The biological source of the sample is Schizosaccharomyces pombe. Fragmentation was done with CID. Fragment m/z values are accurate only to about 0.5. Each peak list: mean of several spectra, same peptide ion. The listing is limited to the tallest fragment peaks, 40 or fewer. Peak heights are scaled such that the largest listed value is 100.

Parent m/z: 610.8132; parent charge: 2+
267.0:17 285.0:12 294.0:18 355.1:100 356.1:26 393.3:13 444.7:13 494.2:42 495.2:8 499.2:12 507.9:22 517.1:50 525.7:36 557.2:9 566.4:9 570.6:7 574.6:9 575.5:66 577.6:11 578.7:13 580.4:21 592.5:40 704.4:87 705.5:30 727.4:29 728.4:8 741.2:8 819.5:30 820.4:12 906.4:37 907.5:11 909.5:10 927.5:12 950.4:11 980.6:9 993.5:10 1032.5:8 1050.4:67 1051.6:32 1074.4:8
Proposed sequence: AVGSSDPITVM[Oxidation]K
Posterior probability: 99%
Modified residues: oxidation on M11
Monoisotopic mass: 1219.6118 Da
Explained intensity: 66%
Cleavages seen: 10 of 11
From protein: Probable hydroxyacylglutathione hydrolase glo2 (glo2, Q9UT36)
Position in protein: 236-247
Order not fixed by the main ion series: P7-I8
Peaks accounted for: 294.0: y2, 393.3: y3, 494.2: y4, 704.4: y6, 819.5: y7, 906.4: y8, 993.5: y9, 1050.4: y10, 525.7: y10 2+, 575.5: y11 2+, 517.1: b6, 727.4: b8, 927.5: b10, 1074.4: b11, 1032.5: y10-H2O, 566.4: y11-H2O 2+, 499.2: b6-H2O, 909.5: b10-H2O, 495.2: y4 isotope, 705.5: y6 isotope, 728.4: b8 isotope, 820.4: y7 isotope, 907.5: y8 isotope, 1051.6: y10 isotope